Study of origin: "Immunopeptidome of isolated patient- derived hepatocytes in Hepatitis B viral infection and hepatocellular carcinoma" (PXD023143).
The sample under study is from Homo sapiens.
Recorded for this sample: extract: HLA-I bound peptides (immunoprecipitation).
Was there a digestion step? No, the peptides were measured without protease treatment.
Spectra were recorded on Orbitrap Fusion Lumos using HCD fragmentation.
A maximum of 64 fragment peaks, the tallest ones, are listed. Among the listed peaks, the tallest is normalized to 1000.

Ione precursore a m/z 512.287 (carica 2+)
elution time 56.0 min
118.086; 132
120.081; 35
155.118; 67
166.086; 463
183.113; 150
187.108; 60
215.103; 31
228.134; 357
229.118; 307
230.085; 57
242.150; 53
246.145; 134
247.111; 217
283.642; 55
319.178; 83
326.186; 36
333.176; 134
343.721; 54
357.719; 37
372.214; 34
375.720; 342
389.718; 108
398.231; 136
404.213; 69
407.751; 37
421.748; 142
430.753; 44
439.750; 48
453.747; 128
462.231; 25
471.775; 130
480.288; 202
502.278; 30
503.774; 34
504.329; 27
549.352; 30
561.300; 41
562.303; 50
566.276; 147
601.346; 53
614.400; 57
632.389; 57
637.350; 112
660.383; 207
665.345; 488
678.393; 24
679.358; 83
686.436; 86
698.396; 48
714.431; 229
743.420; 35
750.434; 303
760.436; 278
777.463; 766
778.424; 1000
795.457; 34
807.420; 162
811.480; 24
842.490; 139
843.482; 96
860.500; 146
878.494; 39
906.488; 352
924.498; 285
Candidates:
1. VM[Oxidation]YRVIQV	confident
Elemental formula: C46H78N12O12S | Monoisotopic mass: 1022.5583 Da | Backbone bonds with an ion: 7 of 7 | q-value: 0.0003 | Source protein: Upstream stimulatory factor 1 (USF1, P22415) | Location: 59-66 | Organism: Homo sapiens | Precursor neutral mass: 1022.559 Da
Assignments: y1 (118.09); y2 (246.15); y5 (614.40); y6 (777.46); y7 (924.50); b2 (247.11); b4 (566.28); b4++ (283.64); b5 (665.35); b5++ (333.18); b6 (778.42); b6++ (389.72); b7 (906.49); b7++ (453.75); y2-H2O (228.13); y2-NH3 (229.12); y6-NH3 (760.44); y7-CH4SO (860.50); b2-CH4SO (183.11); b4-CH4SO (502.28); b5-CH4SO (601.35); b6-CH4SO (714.43); b7-CH4SO (842.49); a5 (637.35); a6 (750.43); a7 (878.49); precursor-CH4SO++ (480.29); precursor-NH3++ (503.77); int IQ (242.15)